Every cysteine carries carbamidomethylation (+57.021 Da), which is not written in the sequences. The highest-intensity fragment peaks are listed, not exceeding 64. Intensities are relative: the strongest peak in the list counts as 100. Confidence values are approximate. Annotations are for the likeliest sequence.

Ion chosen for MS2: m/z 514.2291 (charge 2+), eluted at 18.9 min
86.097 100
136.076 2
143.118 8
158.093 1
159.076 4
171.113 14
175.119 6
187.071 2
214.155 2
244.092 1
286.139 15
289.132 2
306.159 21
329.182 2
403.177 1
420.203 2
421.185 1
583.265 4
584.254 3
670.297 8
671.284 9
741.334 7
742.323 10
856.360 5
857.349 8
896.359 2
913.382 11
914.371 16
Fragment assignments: [(175.119, "y1+"), (306.159, "y2+"), (421.185, "y3+"), (584.254, "y4+"), (671.284, "y5+"), (742.323, "y6+"), (857.349, "y7+"), (914.371, "y8+"), (171.113, "b2+"), (286.139, "b3+"), (158.093, "y1-NH3+"), (289.132, "y2-NH3+"), (403.177, "y3-H2O+"), (896.359, "y8-H2O+"), (143.118, "a2+"), (159.076, "internal AS"), (187.071, "internal DA"), (244.092, "internal GDA"), (86.097, "imm(L/I)"), (136.076, "imm(Y)")]
Interpretation: LGDASYN(deam)MR 90%
PTMs: deamidation on N7
Calculated monoisotopic mass: 1026.4440 Da
Share of listed intensity explained: 85%
Organism: Caulobacter vibrioides
Measured neutral mass: 1026.444 Da
Residues the ladder does not order: none

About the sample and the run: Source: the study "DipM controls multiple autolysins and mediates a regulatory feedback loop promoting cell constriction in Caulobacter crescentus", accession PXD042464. Source organism: Caulobacter vibrioides. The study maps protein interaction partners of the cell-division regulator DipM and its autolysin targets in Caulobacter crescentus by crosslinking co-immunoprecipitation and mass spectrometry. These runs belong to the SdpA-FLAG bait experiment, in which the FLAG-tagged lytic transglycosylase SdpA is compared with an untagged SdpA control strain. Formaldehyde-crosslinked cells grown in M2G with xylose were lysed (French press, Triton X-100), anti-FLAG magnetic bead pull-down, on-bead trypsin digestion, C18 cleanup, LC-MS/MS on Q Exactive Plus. Proteins were subjected to digestion with trypsin. Run on Q Exactive Plus, fragmented with HCD.